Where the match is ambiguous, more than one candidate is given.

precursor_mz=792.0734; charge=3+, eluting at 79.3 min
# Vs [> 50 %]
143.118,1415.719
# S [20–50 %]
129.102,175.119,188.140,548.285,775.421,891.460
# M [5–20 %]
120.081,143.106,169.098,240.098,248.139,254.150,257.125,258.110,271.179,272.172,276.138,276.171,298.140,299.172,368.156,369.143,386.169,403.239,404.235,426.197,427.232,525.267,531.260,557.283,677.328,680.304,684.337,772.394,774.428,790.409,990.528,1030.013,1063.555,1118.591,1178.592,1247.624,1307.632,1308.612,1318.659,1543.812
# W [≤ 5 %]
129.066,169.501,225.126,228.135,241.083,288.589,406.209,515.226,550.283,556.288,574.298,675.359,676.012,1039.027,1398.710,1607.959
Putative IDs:
  (cam)-LQQEQFKPAEQVTLEPFER (75%)
  anything else (25%)
Assigned peaks:
| m/z | ion |
|---|---|
| 120.081 | F immonium |
| 143.118 | a1 |
| 169.098 | internal PA |
| 175.119 | y1 |
| 228.135 | internal QV |
| 240.098 | internal QE-H2O |
| 257.125 | internal QQ |
| 258.110 | internal QE |
| 271.179 | a2 |
| 276.171 | internal FK |
| 298.140 | internal PAE |
| 299.172 | b2 |
| 368.156 | internal QQE-H2O |
| 386.169 | internal QQE |
| 426.197 | internal PAEQ |
| 427.232 | b3 |
| 525.267 | internal PAEQV |
| 531.260 | y4-NH3 |
| 548.285 | y4 |
| 677.328 | y5 |
| 684.337 | b5 |
| 772.394 | y6-H2O |
| 790.409 | y6 |
| 891.460 | y7 |
| 990.528 | y8 |
| 1030.013 | y17-NH3^2+ |
| 1118.591 | y9 |
| 1247.624 | y10 |
| 1318.659 | y11 |
| 1415.719 | y12 |
| 1543.812 | y13 |

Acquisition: The biological source of the sample is Arabidopsis thaliana. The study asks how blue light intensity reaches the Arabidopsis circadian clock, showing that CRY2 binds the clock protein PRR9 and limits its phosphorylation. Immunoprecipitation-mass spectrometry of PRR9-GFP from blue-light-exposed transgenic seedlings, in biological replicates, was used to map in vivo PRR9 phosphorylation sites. The sample: genotype: PRR9:PRR9-GFP transgenic; material: seedlings; treatment: blue light 40 µmol m-2 s-1; time: 5 h blue light from ZT0 (ZT5); medium: MS medium with 3% sucrose; extract: GFP-Trap immunoprecipitation of PRR9-GFP, on-bead trypsin digest. The enzyme used for digestion was trypsin. Mass spectrometer: Orbitrap Fusion Lumos. Fragmentation method: HCD.